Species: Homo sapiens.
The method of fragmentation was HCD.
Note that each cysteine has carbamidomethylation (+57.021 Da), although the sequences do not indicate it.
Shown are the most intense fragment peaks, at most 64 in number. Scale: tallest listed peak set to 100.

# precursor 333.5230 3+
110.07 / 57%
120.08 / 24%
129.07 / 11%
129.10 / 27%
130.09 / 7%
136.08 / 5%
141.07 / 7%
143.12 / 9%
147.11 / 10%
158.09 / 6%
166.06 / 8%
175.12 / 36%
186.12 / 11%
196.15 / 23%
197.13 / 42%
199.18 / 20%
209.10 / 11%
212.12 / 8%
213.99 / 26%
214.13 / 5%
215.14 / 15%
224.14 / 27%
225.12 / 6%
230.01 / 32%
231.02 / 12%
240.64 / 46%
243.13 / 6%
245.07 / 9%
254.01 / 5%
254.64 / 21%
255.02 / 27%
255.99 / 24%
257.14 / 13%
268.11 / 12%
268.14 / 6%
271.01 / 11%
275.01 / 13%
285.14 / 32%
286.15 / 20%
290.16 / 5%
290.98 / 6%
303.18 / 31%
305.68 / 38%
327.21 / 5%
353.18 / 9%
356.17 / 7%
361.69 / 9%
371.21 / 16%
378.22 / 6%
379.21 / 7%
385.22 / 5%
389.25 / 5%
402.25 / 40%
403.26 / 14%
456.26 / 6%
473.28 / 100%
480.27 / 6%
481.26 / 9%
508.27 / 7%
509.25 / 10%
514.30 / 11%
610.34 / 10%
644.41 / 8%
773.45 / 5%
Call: QLFHAVQR (prob. 99%)
Chemical formula: C45H71N15O11
Calculated monoisotopic mass: 997.5457 Da
Precursor error: +1.4 ppm
Bonds covered: 6 of 7
Protein: Intraflagellar transport protein 81 homolog (IFT81, Q8WYA0)
Residues: 232-239
Observed mass: 997.547 Da
Order not shown by the fragments: Q1-L2
Peak labels: 175.12 [y1 +R]; 303.18 [y2 +Q]; 402.25 [y3 +V]; 473.28 [y4 +A]; 610.34 [y5 +H]; 305.68 [y5^2]; 379.21 [y6^2 +F]; 158.09 [y1-17]; 286.15 [y2-17]; 385.22 [y3-17]; 456.26 [y4-17]; 224.14 [b2-18]; 225.12 [b2-17]; 371.21 [b3-18]; 508.27 [b4-18]; 509.25 [b4-17]; 254.64 [b4-18^2]; 290.16 [b5-18^2]; 209.10 [internal HA]; 257.14 [internal FH-28]; 285.14 [internal FH]; 356.17 [internal FHA]; 110.07 [imm(H)]; 120.08 [imm(F)]